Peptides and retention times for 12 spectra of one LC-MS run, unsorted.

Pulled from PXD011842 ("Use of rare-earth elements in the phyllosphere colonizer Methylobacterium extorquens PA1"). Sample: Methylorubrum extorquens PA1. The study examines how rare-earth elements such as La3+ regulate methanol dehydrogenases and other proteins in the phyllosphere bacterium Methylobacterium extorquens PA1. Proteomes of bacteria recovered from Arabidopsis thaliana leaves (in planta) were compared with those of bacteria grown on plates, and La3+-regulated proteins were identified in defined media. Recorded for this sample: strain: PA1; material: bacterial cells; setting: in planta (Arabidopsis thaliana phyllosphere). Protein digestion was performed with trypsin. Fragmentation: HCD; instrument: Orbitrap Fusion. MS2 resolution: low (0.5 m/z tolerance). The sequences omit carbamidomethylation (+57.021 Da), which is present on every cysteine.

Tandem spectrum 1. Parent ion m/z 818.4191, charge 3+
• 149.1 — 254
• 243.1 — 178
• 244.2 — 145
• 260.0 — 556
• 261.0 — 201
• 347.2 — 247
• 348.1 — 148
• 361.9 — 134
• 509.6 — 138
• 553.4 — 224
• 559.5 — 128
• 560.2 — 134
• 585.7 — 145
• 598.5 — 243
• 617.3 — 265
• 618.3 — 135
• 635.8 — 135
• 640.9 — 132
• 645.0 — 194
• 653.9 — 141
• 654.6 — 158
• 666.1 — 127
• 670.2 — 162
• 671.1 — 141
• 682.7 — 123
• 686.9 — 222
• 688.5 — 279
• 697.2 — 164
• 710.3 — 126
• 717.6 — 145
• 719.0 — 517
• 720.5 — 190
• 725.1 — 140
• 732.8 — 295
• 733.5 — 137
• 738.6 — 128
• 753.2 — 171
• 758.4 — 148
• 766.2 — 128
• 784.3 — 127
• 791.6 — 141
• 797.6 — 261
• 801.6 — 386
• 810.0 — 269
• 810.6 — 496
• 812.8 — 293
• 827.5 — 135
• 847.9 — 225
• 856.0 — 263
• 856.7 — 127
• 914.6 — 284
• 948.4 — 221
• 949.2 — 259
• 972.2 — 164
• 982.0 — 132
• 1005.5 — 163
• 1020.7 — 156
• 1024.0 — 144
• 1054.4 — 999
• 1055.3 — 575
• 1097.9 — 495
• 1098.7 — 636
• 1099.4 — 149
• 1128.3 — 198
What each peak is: 617.3 y7 | 688.5 y8 | 801.6 y9 | 914.6 y10 | 1098.7 y12 | 948.4 y20++ | 1054.4 y22++ | 1097.9 y23++ | 260.0 b2 | 347.2 b3 | 812.8 precursor-H2O+++ | 618.3 y7 isotope
First choice: MQSPDGQETGRPAAILIAGPTASGK 99%
Eluted at 53.1 min

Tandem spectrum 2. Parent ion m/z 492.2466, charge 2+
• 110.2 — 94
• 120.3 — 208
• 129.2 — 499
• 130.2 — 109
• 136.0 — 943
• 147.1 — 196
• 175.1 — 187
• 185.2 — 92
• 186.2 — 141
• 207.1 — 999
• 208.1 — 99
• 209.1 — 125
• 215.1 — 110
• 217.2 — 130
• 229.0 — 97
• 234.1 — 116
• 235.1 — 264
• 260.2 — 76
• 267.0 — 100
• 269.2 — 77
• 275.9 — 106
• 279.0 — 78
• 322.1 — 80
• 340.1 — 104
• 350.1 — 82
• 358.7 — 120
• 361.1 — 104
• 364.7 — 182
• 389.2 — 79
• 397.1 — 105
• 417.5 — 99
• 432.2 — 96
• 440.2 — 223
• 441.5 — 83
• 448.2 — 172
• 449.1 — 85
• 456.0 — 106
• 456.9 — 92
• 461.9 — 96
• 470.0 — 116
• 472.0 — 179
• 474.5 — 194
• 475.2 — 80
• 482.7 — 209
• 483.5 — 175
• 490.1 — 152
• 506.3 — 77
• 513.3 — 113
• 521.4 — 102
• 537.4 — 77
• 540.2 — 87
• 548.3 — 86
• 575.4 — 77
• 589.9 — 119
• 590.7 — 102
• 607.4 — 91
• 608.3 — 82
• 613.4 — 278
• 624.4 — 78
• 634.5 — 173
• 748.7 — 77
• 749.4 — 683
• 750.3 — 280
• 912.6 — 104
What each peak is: 147.1 y1 | 260.2 y2 | 361.1 y3 | 634.5 y5 | 749.4 y6 | 912.6 y7 | 235.1 b2 | 350.1 b3 | 129.2 y1-H2O | 217.2 b2-H2O | 207.1 a2 | 322.1 a3 | 136.0 immonium Y | 750.3 y6 isotope
First choice: AYDCLTLK 99%
Eluted at 42.3 min

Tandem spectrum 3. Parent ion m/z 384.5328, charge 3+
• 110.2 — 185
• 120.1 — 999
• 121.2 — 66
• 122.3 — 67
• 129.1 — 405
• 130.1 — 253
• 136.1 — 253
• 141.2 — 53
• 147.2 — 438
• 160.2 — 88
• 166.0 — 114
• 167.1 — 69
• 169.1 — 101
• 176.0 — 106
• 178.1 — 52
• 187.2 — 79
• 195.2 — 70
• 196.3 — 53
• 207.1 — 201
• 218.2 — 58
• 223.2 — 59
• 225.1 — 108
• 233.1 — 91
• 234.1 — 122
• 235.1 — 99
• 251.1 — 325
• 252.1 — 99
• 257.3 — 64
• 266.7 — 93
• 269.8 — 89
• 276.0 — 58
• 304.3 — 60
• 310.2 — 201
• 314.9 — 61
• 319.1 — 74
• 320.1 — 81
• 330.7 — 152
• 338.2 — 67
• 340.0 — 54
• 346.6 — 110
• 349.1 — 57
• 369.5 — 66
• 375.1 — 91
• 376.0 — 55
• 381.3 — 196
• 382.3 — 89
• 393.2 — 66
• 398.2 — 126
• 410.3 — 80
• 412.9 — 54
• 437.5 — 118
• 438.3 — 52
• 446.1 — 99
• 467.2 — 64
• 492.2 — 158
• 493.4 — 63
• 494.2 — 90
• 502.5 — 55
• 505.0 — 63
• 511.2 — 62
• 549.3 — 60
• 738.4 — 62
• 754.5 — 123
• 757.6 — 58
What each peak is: 147.2 y1 | 310.2 y2 | 381.3 y3 | 754.5 y7 | 446.1 y8++ | 398.2 b3 | 129.1 y1-H2O | 492.2 y4-NH3 | 233.1 a2 | 110.2 immonium H | 120.1 immonium F | 136.1 immonium Y | 493.4 y4-NH3 isotope
First choice: FLHSTGQAYK 98%
Eluted at 16.6 min

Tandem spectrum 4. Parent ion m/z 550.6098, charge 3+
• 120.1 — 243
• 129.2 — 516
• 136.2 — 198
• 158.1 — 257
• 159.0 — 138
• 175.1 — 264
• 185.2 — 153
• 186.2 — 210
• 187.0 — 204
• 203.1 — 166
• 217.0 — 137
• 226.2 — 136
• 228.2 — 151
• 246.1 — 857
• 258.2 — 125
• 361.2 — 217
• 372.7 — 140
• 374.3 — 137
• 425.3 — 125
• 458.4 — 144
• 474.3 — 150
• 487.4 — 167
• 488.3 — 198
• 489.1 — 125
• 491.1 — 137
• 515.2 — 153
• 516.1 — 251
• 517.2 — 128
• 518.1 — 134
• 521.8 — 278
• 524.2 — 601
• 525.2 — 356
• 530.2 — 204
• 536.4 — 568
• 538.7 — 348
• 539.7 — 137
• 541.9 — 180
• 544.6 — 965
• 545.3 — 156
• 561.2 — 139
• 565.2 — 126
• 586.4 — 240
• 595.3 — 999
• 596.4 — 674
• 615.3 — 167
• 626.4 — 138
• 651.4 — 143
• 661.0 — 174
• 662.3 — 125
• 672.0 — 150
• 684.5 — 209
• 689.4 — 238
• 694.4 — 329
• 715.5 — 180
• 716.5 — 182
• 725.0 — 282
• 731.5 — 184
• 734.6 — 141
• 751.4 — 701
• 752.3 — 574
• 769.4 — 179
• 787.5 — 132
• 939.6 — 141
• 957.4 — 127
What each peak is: 175.1 y1 | 246.1 y2 | 361.2 y3 | 524.2 y4 | 595.3 y5 | 694.4 y6 | 751.4 y7 | 186.2 b2 | 129.2 b3++ | 487.4 b5 | 715.5 b7 | 228.2 y2-H2O | 158.1 a2 or y1-NH3 | 544.6 precursor-H2O+++ | 136.2 immonium Y
First choice: NAAETLDALGVAYDAR 99%
Eluted at 70.8 min

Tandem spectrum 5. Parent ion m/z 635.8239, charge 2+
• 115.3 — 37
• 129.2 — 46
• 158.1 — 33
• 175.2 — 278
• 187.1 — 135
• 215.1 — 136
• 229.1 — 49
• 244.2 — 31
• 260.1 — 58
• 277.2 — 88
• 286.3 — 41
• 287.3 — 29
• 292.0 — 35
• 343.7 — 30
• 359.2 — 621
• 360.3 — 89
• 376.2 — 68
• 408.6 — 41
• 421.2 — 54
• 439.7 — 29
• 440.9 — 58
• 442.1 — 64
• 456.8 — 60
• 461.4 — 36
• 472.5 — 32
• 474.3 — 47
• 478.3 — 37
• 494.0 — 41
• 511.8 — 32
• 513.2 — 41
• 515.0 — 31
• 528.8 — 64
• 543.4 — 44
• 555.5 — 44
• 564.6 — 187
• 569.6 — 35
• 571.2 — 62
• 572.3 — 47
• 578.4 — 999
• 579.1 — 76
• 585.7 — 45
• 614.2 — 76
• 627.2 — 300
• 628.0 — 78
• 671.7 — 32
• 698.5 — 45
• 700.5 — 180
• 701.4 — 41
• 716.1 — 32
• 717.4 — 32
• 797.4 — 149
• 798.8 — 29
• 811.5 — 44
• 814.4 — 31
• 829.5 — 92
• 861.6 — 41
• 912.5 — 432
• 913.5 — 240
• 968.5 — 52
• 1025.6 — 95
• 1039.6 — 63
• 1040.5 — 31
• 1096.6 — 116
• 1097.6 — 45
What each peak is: 175.2 y1 | 359.2 y3 | 474.3 y4 | 700.5 y6 | 829.5 y7 | 578.4 y10++ | 215.1 b2 | 286.3 b3 | 797.4 b7 | 912.5 b8 | 1025.6 b9 | 1096.6 b10 | 158.1 y1-NH3 | 229.1 y2-NH3 | 811.5 y7-H2O | 968.5 y8-NH3 | 1039.6 y9-NH3 | 277.2 b5-H2O++ | 187.1 a2 | 543.4 a5 | 627.2 precursor-H2O++ | 360.3 y3 isotope | 701.4 y6 isotope | 913.5 b8 isotope | 1040.5 y9-NH3 isotope | 1097.6 b10 isotope
First choice: DVAREPEDLAR 99%
Eluted at 29.5 min

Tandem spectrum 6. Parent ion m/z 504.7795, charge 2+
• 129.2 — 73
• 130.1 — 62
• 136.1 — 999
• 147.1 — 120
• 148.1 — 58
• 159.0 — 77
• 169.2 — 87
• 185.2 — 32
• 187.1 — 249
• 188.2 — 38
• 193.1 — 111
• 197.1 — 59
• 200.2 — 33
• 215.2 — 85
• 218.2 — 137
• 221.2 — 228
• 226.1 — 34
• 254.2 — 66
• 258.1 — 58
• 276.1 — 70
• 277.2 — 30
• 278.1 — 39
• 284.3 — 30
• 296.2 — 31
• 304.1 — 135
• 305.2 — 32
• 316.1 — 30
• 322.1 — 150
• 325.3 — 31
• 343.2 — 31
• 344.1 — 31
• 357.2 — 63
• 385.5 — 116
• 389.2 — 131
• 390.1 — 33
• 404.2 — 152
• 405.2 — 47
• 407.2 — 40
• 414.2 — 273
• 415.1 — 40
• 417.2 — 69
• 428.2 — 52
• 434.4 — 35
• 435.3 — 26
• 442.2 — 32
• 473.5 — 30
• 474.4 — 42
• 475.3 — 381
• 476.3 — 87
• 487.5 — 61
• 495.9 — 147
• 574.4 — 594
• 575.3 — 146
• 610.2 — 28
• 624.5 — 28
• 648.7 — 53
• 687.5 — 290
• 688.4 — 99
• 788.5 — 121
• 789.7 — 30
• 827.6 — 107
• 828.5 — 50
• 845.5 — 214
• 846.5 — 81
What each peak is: 147.1 y1 | 218.2 y2 | 404.2 y3 | 475.3 y4 | 574.4 y5 | 687.5 y6 | 788.5 y7 | 845.5 y8 | 221.2 b2 | 322.1 b3 | 200.2 y2-H2O | 827.6 y8-H2O | 414.2 y8-H2O++ | 304.1 b3-H2O | 417.2 b4-H2O | 193.1 a2 | 495.9 precursor-H2O++ | 159.0 immonium W | 405.2 y3 isotope | 476.3 y4 isotope | 575.3 y5 isotope | 688.4 y6 isotope | 789.7 y7 isotope | 846.5 y8 isotope
First choice: YGTLVAWAK 99%
Eluted at 54.2 min

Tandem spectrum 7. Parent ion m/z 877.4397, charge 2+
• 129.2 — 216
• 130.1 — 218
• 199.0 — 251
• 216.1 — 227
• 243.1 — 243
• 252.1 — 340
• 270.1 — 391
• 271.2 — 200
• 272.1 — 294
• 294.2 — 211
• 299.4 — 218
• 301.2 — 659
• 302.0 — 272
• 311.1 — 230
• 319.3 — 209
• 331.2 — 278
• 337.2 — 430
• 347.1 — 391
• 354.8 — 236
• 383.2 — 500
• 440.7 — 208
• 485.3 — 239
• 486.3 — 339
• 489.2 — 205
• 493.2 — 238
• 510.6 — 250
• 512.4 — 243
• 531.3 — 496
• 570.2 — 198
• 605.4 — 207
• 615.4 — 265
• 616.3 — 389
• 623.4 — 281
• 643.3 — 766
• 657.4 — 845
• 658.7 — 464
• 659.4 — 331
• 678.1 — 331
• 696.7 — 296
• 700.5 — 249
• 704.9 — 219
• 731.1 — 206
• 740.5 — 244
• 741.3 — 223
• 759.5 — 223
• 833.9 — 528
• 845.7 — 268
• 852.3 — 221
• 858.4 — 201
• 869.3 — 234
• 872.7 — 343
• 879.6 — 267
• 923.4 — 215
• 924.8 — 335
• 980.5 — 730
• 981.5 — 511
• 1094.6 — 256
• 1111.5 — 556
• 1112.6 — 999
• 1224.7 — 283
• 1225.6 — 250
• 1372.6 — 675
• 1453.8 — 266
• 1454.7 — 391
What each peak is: 301.2 y3 | 486.3 y5 | 623.4 y6 | 852.3 y8 | 923.4 y9 | 980.5 y10 | 1111.5 y11 | 1224.7 y12 | 270.1 b3 | 383.2 b4 | 643.3 b6 | 1453.8 b14 | 129.2 y1-H2O | 130.1 y1-NH3 | 252.1 b3-H2O | 512.4 b5-H2O | 615.4 a6 | 981.5 y10 isotope | 1225.6 y12 isotope
First choice: APTLFIMGANDHNAPGK 99%
Eluted at 53.4 min

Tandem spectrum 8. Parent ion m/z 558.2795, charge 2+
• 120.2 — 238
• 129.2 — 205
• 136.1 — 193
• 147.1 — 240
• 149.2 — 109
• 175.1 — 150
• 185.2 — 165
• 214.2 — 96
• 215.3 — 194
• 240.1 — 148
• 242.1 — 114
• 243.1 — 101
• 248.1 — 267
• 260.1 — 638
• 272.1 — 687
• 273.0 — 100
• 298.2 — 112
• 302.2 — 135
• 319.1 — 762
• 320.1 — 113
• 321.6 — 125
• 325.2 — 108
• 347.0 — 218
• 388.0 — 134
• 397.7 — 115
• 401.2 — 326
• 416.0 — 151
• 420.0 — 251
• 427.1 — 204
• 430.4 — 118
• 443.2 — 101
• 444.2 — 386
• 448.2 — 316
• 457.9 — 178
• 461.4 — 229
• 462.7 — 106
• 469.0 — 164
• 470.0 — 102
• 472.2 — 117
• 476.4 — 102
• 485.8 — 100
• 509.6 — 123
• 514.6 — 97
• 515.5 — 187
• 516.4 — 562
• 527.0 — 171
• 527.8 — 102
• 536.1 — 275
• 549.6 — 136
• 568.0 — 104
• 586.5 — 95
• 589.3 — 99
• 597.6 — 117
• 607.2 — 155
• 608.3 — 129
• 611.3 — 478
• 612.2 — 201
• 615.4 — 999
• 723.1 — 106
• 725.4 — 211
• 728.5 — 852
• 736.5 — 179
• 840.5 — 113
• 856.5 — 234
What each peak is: 175.1 y1 | 272.1 y2 | 401.2 y3 | 516.4 y4 | 615.4 y5 | 728.5 y6 | 856.5 y7 | 129.2 b2 | 260.1 b3 | 242.1 b3-H2O | 549.6 precursor-H2O++
First choice: GAMQLVDEPR 99%
Eluted at 41.8 min

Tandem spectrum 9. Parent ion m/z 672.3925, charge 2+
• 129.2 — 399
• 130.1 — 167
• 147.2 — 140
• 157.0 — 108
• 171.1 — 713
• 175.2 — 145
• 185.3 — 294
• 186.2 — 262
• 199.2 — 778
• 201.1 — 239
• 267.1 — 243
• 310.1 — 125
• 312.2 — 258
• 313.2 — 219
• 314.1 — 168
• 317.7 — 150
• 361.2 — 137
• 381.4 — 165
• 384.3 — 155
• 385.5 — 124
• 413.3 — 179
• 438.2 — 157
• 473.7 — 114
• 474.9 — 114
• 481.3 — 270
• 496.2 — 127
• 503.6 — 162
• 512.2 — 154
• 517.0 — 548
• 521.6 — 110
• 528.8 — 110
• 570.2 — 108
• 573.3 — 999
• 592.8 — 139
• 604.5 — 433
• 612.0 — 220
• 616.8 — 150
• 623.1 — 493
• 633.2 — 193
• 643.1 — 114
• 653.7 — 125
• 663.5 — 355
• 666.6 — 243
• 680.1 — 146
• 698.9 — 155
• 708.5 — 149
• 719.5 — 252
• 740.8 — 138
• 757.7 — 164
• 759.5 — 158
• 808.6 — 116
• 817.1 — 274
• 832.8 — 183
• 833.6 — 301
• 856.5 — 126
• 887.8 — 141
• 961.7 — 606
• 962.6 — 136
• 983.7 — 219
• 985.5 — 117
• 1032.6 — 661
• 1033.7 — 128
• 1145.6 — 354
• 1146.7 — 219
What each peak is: 147.2 y1 | 361.2 y3 | 604.5 y5 | 719.5 y6 | 961.7 y8 | 481.3 y8++ | 1032.6 y9 | 517.0 y9++ | 1145.6 y10 | 573.3 y10++ | 623.1 y11++ | 199.2 b2 | 312.2 b3 | 983.7 b9 | 129.2 y1-H2O | 171.1 a2 | 663.5 precursor-H2O++ | 962.6 y8 isotope | 1033.7 y9 isotope | 1146.7 y10 isotope
First choice: VVIAEIDKDLTK 99%
Eluted at 50.3 min

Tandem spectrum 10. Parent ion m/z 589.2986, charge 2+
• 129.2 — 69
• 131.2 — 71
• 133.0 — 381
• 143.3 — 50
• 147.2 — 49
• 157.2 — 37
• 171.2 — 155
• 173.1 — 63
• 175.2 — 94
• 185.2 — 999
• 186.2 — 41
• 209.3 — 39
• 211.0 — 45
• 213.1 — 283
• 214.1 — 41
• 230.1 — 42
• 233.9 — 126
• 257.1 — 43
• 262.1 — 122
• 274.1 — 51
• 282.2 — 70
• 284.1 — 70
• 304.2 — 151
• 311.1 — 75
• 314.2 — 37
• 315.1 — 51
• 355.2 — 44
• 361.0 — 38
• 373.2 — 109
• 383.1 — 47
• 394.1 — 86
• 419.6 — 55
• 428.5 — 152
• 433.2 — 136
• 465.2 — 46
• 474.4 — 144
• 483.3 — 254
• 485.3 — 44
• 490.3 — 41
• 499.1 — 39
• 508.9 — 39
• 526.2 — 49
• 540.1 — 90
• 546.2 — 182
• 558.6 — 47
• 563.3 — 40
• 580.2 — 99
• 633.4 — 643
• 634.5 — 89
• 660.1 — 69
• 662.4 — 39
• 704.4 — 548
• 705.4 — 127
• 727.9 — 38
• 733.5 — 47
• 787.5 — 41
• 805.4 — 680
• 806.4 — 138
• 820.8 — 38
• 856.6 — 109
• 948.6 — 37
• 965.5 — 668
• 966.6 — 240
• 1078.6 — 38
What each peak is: 175.2 y1 | 304.2 y2 | 433.2 y3 | 546.2 y4 | 633.4 y5 | 704.4 y6 | 805.4 y7 | 965.5 y8 | 483.3 y8++ | 1078.6 y9 | 540.1 y9++ | 213.1 b2 | 373.2 b3 | 474.4 b4 | 157.2 y1-H2O | 787.5 y7-H2O | 355.2 b3-H2O | 856.6 b8-H2O | 185.2 a2 | 580.2 precursor-H2O++ | 634.5 y5 isotope | 705.4 y6 isotope | 806.4 y7 isotope | 966.6 y8 isotope
First choice: VLCTASLEER 99%
Eluted at 36.1 min

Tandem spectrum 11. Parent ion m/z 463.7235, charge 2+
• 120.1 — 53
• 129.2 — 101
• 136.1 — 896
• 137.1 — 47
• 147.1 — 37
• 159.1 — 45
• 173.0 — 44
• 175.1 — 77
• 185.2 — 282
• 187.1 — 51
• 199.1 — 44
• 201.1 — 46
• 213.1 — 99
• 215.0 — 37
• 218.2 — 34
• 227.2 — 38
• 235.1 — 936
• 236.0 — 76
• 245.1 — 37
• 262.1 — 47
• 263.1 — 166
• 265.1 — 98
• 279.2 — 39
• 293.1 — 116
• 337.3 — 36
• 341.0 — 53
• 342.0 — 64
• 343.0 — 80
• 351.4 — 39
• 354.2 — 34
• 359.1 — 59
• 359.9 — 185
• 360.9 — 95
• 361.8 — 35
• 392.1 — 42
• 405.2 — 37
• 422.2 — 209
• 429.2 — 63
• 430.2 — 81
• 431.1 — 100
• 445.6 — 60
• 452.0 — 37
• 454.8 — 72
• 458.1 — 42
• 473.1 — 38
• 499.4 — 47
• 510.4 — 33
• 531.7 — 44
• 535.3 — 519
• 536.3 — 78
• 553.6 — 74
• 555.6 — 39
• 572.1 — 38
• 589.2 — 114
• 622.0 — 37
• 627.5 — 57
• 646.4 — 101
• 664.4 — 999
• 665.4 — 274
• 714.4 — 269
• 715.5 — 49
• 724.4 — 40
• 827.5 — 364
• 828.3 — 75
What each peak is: 175.1 y1 | 262.1 y2 | 422.2 y3 | 535.3 y4 | 664.4 y5 | 827.5 y6 | 263.1 b2 | 665.4 b5 | 646.4 y5-H2O | 235.1 a2 | 724.4 a6 | 136.1 immonium Y | 536.3 y4 isotope | 828.3 y6 isotope
First choice: VYELCSR 99%
Eluted at 27.3 min

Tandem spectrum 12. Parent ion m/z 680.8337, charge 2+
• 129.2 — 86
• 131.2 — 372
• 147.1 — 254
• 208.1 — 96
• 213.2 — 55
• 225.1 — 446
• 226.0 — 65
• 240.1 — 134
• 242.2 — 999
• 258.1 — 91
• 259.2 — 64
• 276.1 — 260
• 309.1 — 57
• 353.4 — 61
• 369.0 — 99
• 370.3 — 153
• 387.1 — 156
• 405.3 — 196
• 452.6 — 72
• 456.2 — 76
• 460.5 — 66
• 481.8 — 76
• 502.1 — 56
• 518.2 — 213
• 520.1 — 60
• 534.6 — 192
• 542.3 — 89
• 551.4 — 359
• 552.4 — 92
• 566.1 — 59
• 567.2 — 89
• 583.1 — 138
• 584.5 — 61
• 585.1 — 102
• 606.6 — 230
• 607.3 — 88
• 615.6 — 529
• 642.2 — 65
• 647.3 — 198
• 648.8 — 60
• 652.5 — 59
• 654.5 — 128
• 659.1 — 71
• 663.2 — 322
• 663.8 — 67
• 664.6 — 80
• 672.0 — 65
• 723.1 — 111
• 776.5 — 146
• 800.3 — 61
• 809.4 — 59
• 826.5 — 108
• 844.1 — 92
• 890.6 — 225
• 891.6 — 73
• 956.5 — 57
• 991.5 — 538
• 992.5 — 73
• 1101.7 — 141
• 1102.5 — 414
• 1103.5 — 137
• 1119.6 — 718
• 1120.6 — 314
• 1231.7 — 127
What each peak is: 147.1 y1 | 276.1 y2 | 405.3 y3 | 518.2 y4 | 647.3 y5 | 776.5 y6 | 890.6 y7 | 991.5 y8 | 1119.6 y9 | 242.2 b2 | 370.3 b3 | 585.1 b5 | 956.5 b8 | 129.2 y1-H2O | 258.1 y2-H2O | 387.1 y3-H2O | 1102.5 y9-NH3 | 551.4 y9-H2O++ | 225.1 b2-NH3 | 353.4 b3-NH3 | 567.2 b5-H2O | 826.5 b7-NH3 | 672.0 precursor-H2O++ | 891.6 y7 isotope | 992.5 y8 isotope | 1103.5 y9-NH3 isotope | 1120.6 y9 isotope
First choice: LQQTNEELEEK 99%
Eluted at 22.5 min